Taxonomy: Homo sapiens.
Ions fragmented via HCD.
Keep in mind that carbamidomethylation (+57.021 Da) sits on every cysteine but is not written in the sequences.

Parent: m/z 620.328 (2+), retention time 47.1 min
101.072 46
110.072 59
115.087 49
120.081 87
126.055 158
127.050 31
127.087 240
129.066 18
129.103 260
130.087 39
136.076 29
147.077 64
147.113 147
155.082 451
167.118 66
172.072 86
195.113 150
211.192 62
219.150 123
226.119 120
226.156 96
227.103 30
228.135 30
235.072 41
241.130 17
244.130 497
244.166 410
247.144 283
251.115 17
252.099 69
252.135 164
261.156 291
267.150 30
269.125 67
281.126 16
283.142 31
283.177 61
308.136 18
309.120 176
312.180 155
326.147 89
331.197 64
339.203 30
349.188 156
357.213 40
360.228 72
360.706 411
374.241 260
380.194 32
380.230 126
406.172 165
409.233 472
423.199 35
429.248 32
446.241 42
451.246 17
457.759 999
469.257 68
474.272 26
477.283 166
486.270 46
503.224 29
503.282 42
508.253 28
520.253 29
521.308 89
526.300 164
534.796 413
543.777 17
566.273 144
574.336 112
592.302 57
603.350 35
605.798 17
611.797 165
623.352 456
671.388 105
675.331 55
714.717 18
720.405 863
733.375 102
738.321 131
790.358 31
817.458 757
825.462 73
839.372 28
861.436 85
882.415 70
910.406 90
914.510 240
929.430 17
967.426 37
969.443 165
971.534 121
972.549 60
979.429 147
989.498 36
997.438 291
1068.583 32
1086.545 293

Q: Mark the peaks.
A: 147.077 y1, 244.130 y2, 429.248 y4, 526.300 y5, 623.352 y6, 312.180 y6^2+, 720.405 y7, 360.706 y7^2+, 817.458 y8, 409.233 y8^2+, 914.510 y9, 457.759 y9^2+, 971.534 y10, 486.270 y10^2+, 269.125 b2, 326.147 b3, 423.199 b4, 520.253 b5, 129.066 y1-18, 226.119 y2-18, 227.103 y2-17, 251.115 b2-18, 252.099 b2-17, 308.136 b3-18, 309.120 b3-17, 406.172 b4-17, 503.224 b5-17, 241.130 a2, 127.087 internal GP-28, 155.082 internal GP, 167.118 internal PP-28, 195.113 internal PP, 226.156 internal KP, 252.135 internal GPP, 283.142 internal QGP, 283.177 internal PGK, 349.188 internal GPPP, 380.194 internal QGPP, 380.230 internal PPGK, 446.241 internal PPPPG, 477.283 internal PPPGK, 574.336 internal PPPPGK, 101.072 immonium Q

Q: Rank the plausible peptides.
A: [Carbamyl]-PQGPPPPPGKPQ - almost certain, 99%

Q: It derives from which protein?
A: Basic salivary proline-rich protein 2 (PRB2, P02812), residues 68 to 79; number of other genes with the same peptide: 1.

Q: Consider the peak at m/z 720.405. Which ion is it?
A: m/z 720.405 is identified as y7, representing the last 7 residues (PPPGKPQ), charge 1+.